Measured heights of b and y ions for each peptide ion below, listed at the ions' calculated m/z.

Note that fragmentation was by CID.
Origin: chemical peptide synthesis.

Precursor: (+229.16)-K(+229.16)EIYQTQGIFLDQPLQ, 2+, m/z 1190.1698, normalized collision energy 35
357.213 2 [y(3)], 485.272 1 [y(4)], 587.428 3 [b(1)], 703.906 28 [b(8)++], 716.471 6 [b(2)], 760.448 39 [b(9)++], 829.555 7 [b(3)], 833.982 25 [b(10)++],
860.451 3 [y(7)], 890.524 13 [b(11)++], 948.038 65 [b(12)++], 992.618 8 [b(4)], 1012.067 100 [b(13)++], 1060.593 6 [b(14)++], 1117.135 11 [b(15)++], 1120.677 13 [b(5)],
1158.615 2 [y(10)], 1221.724 7 [b(6)], 1349.783 14 [b(7)], 1406.804 7 [b(8)], 1519.888 30 [b(9)], 1666.957 10 [b(10)], 1780.041 7 [b(11)], 1895.068 12 [b(12)]

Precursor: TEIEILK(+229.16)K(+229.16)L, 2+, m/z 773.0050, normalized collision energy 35
231.098 4 [b(2)], 344.182 5 [b(3)], 473.224 7 [b(4)], 480.355 8 [y(4)++], 489.360 17 [y(2)], 528.829 81 [b(7)++], 536.897 28 [y(5)++], 586.308 10 [b(5)],
601.418 17 [y(6)++], 657.960 58 [y(7)++], 699.392 4 [b(6)], 707.458 100 [b(8)++], 722.481 10 [y(8)++], 846.618 18 [y(3)], 959.702 26 [y(4)], 1056.650 16 [b(7)],
1072.786 8 [y(5)], 1201.828 9 [y(6)], 1314.912 5 [y(7)]

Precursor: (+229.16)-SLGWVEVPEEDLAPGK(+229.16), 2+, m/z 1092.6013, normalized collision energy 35
376.276 7 [y(1)], 430.286 4 [b(2)], 433.297 3 [y(2)], 487.308 7 [b(3)], 530.350 75 [y(3)], 601.387 13 [y(4)], 673.387 22 [b(4)], 714.471 29 [y(5)],
772.456 23 [b(5)], 829.498 8 [y(6)], 877.962 4 [y(14)++], 901.498 71 [b(6)], 958.541 9 [y(7)], 1000.567 100 [b(7)], 1184.636 95 [y(9)], 1226.662 5 [b(9)],
1283.704 17 [y(10)], 1355.704 5 [b(10)], 1412.747 14 [y(11)], 1470.731 22 [b(11)], 1511.815 10 [y(12)], 1583.815 8 [b(12)], 1654.853 29 [b(13)], 1697.895 2 [y(13)],
1754.916 4 [y(14)], 1868.000 2 [y(15)]

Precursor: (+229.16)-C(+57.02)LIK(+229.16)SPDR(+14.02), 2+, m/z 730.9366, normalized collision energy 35
304.162 3 [y(2)], 390.201 13 [b(1)], 401.214 4 [y(3)], 423.256 1 [y(5)++], 487.317 4 [b(4)++], 488.246 14 [y(4)], 503.285 14 [b(2)], 530.833 10 [b(5)++],
536.340 3 [y(7)++], 579.359 2 [b(6)++], 616.369 18 [b(3)], 636.873 85 [b(7)++], 845.504 16 [y(5)], 958.588 13 [y(6)], 973.627 17 [b(4)], 1060.659 9 [b(5)],
1071.672 12 [y(7)], 1157.712 3 [b(6)], 1272.739 100 [b(7)]

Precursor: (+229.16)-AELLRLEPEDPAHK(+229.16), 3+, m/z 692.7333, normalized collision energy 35
257.171 4 [y(2)++], 301.207 3 [b(1)], 341.216 4 [y(4)++], 376.276 15 [y(1)], 398.729 3 [y(5)++], 406.763 14 [b(5)++], 430.250 7 [b(2)], 463.305 6 [b(6)++],
511.777 6 [y(7)++], 513.335 17 [y(2)], 527.827 45 [b(7)++], 543.334 7 [b(3)], 576.353 4 [b(8)++], 584.372 2 [y(3)], 632.840 2 [y(9)++], 640.874 37 [b(9)++],
681.424 100 [y(4)], 698.388 60 [b(10)++], 710.891 1 [y(10)++], 746.914 1 [b(11)++], 767.433 3 [y(11)++], 782.433 4 [b(12)++], 796.451 4 [y(5)], 812.519 2 [b(5)],
823.975 5 [y(12)++], 850.962 7 [b(13)++], 925.603 2 [b(6)], 1022.547 9 [y(7)], 1054.646 5 [b(7)], 1280.741 2 [b(9)], 1395.768 6 [b(10)], 1563.858 1 [b(12)]

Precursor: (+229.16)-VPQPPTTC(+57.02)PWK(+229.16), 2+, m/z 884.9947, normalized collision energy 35
329.239 21 [b(1)], 376.276 4 [y(1)], 554.350 14 [b(3)], 559.797 3 [y(7)++], 562.355 1 [y(2)], 608.323 100 [y(8)++], 659.408 17 [y(3)], 720.879 20 [y(10)++],
819.438 6 [y(4)], 849.503 1 [b(6)], 920.486 3 [y(5)], 950.551 2 [b(7)], 1021.534 2 [y(6)], 1110.582 4 [b(8)], 1118.587 6 [y(7)], 1215.639 43 [y(8)],
1393.714 1 [b(10)], 1440.751 52 [y(10)]

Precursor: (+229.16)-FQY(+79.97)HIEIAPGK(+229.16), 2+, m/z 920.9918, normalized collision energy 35
376.276 33 [y(1)], 377.239 10 [b(1)], 433.297 6 [y(2)], 478.803 3 [y(7)++], 505.297 9 [b(2)], 530.350 100 [y(3)], 547.332 3 [y(8)++], 564.260 3 [b(6)++],
601.387 59 [y(4)], 620.802 2 [b(7)++], 668.847 7 [y(9)++], 704.847 2 [b(9)++], 714.471 17 [y(5)], 732.876 2 [y(10)++], 748.327 10 [b(3)], 843.514 45 [y(6)],
885.386 18 [b(4)], 956.598 15 [y(7)], 998.470 24 [b(5)], 1093.657 13 [y(8)], 1127.512 36 [b(6)], 1240.596 49 [b(7)], 1311.634 88 [b(8)], 1336.686 4 [y(9)],
1464.745 4 [y(10)], 1465.708 8 [b(10)]